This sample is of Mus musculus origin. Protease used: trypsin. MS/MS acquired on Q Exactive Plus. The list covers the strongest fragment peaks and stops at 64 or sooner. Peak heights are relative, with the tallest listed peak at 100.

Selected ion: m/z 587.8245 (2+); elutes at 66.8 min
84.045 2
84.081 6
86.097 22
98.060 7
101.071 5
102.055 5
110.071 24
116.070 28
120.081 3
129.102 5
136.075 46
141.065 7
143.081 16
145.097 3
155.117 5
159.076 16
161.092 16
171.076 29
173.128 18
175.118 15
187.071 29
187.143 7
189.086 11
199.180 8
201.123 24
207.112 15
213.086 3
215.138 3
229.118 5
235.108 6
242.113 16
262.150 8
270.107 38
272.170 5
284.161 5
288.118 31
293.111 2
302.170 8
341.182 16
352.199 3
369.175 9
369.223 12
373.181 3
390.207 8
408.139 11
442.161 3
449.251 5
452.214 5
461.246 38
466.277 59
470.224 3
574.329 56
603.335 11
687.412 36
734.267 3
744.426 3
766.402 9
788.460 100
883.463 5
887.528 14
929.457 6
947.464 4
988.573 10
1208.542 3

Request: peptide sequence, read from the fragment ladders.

Precursor m/z 587.8245 at 2+ works out to 1173.634 Da neutral mass.

y ladder (C-terminus first), start = water + proton (19.018):
y1 175.118: +156.100 = R
y2 262.150: +87.032 = S
y3 390.207: +128.057 = Q
y4 461.246: +71.039 = A
y5 574.329: +113.083 = L/I
y6 687.412: +113.083 = L/I
y7 788.460: +101.048 = T
y8 887.528: +99.068 = V
y9 988.573: +101.045 = T
The last y ion falls 186.07 short of MH+, which corresponds to a gap that fits W, or A + D, or E + G (order open)

b-ion ladder, read starting at the N-terminus, from a single proton (1.007):
b? 187.071: +186.064 = a gap that fits W, or A + D, or E + G (order open)
b? 288.118: +101.047 = T

Combined: (186.064 Da)TVTLLAQSR. These steps give only the mass of each gap. Read L as L or I.

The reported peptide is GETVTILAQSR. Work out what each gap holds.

- GE: calculated 186.064, observed 186.064
Calculated mass 1173.635 Da; observed 1173.634 Da.

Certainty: confident
Peak assignments: 84.045: imm(E-H2O), 86.097: imm(L/I), 101.071: imm(Q), 102.055: imm(E), 159.076: a2, 173.128: TV-CO internal, 175.118: y1, 187.071: b2, 187.143: TI-CO internal, 201.123: TV internal, 215.138: TI internal, 262.150: y2, 270.107: b3-H2O, 284.161: TVT-H2O internal, 288.118: b3, 302.170: TVT internal, 369.175: b4-H2O, 373.181: y3-NH3, 390.207: y3, 461.246: y4, 470.224: b5-H2O, 574.329: y5, 687.412: y6, 788.460: y7, 887.528: y8, 988.573: y9